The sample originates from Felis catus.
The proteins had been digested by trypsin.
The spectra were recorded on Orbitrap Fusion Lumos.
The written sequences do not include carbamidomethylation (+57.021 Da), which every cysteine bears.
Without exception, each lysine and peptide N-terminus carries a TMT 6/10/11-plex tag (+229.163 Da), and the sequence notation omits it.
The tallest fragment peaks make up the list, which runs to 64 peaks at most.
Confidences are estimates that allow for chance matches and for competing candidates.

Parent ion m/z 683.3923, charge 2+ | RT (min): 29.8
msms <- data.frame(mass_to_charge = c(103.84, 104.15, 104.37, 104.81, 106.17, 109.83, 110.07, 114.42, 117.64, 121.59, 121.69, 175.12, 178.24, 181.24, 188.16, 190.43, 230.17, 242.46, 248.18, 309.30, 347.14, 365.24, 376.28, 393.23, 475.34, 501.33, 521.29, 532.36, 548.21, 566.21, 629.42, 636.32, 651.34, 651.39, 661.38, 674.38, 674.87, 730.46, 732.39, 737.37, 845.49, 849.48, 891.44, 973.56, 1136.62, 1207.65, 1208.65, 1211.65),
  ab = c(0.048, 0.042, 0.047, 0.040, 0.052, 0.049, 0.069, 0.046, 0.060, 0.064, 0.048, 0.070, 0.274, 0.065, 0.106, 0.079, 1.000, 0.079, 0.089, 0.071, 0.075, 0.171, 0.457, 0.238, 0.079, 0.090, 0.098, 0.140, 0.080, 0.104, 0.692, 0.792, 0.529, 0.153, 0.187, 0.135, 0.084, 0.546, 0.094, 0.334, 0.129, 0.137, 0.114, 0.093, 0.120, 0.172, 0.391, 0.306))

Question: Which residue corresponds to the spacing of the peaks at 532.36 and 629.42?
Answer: They sit 97.06 apart, and that matches proline (P) (residue mass 97.05).

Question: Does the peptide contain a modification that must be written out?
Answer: The answer is no.

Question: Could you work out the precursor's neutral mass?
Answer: The calculation (m/z − 1.00728) × 2 returns 1364.770 Da.

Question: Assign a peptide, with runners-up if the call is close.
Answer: YQDTPGVK
Reliability: firm

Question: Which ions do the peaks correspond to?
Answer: y1 376.28, y2 475.34, y3 532.36, y4 629.42, y5 730.46, y6 845.49, y7 973.56, b1 393.23, b2 521.29, b3 636.32, b4 737.37, b6 891.44, a1 365.24, precursor-18^2+ 674.38, precursor-17^2+ 674.87, cleaved tag 230.17

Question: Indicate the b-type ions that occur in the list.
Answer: b1, b2, b3, b4 and b6.

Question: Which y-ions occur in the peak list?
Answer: y1, y2, y3, y4, y5, y6 and y7.

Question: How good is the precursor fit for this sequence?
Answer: By calculation the m/z is 683.3926, which means an error of -0.4 ppm.

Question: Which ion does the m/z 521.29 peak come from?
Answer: m/z 521.29 represents b2, namely the first 2 residues (YQ), charge 1+.